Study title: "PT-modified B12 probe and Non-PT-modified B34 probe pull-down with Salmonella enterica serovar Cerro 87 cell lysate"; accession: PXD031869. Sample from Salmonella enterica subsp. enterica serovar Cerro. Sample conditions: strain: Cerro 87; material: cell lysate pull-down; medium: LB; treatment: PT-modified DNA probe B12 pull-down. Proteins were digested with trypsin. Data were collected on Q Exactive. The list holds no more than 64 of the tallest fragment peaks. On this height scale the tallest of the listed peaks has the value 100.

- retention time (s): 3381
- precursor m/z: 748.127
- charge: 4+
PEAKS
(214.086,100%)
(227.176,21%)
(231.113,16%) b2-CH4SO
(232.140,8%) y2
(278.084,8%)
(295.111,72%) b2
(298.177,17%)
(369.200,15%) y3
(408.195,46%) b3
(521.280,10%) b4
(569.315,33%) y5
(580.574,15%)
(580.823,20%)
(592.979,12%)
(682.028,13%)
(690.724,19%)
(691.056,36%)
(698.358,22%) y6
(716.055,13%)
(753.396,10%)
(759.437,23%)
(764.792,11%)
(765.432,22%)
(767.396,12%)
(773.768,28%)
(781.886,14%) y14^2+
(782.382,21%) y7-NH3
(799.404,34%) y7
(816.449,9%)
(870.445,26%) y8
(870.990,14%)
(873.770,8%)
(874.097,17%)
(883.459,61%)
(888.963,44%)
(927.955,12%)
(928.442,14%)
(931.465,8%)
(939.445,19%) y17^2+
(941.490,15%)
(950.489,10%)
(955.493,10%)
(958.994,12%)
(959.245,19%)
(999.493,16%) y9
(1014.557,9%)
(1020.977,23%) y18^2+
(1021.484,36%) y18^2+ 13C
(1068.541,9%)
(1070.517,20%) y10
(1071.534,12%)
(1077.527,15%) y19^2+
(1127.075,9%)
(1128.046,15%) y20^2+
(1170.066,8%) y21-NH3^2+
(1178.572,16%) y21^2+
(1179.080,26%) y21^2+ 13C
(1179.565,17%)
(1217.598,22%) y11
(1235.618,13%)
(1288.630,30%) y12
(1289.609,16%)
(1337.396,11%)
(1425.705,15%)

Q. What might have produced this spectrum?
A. FM(ox)LILTTLYSLDHHAFAEATESLHGR
How sure: 0.99

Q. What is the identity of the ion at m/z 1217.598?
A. The ion observed at m/z 1217.598 is y11. It represents the last 11 residues (FAEATESLHGR), charge 1+.

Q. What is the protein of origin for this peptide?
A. Negative modulator of initiation of replication (seqA, Q7CQY1, Salmonella typhimurium), residues 90 to 115; the same sequence is also encoded elsewhere (other genes: 3).